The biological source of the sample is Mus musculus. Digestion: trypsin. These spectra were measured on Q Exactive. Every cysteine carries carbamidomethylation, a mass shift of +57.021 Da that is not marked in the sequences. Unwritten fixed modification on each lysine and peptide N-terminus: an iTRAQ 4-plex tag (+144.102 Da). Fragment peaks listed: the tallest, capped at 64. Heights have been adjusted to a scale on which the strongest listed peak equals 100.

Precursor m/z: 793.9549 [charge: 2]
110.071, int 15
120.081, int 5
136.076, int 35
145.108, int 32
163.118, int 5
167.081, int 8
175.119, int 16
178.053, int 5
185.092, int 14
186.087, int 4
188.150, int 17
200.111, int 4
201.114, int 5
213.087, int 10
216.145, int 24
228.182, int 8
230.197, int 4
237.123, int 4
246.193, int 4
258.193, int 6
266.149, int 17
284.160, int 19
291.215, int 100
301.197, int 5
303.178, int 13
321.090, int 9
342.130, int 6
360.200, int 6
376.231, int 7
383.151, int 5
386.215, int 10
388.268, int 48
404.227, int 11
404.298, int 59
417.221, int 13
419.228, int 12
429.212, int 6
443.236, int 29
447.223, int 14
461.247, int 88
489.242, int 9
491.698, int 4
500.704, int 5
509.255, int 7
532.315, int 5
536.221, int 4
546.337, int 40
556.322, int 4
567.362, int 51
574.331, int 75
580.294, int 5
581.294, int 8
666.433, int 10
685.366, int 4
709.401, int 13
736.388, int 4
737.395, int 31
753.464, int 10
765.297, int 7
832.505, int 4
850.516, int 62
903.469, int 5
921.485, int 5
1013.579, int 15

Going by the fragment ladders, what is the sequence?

Charge 2+ and m/z 793.9549 put the neutral mass of the precursor at 1585.895 Da.

y ladder as read from the C-terminus, with water plus a proton (19.018) as the base:
y1 291.215: +272.197 = K(+144.10)
y2 404.298: +113.083 = L/I
y3 567.362: +163.064 = Y
y4 666.433: +99.071 = V
y5 753.464: +87.031 = S
y6 850.516: +97.052 = P
y7 1013.579: +163.063 = Y
Mass difference, last y ion to MH+: 573.32 = unidentified residues

The b series goes from the N-terminus, and its starting value is a proton (1.007):
b1 216.145: +215.138 = A with the terminal +144.10
b2 303.178: +87.033 = S
b3 404.227: +101.049 = T
b4 461.247: +57.020 = G
b5 574.331: +113.084 = L/I
b6 737.395: +163.064 = Y
b8 921.485: +184.090 = a gap consistent with P + S

The peptide assignment is ASTGLYPSVYLK, for which the calculated mass is 1585.896 Da. The ladders do not distinguish L from I.

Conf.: 99%
Interpreted peaks: 136.076 imm(Y), 145.108 whole tag, 167.081 int PS-18, 185.092 int PS, 188.150 a1, 216.145 b1, 266.149 int PSV-18, 284.160 int PSV, 291.215 y1, 303.178 b2, 376.231 a3, 386.215 b3-18, 404.227 b3, 404.298 y2, 443.236 b4-18, 447.223 int YPSV, 461.247 b4, 546.337 a5, 556.322 b5-18, 567.362 y3, 574.331 b5, 666.433 y4, 709.401 a6, 737.395 b6, 753.464 y5, 832.505 y6-18, 850.516 y6, 903.469 b8-18, 921.485 b8, 1013.579 y7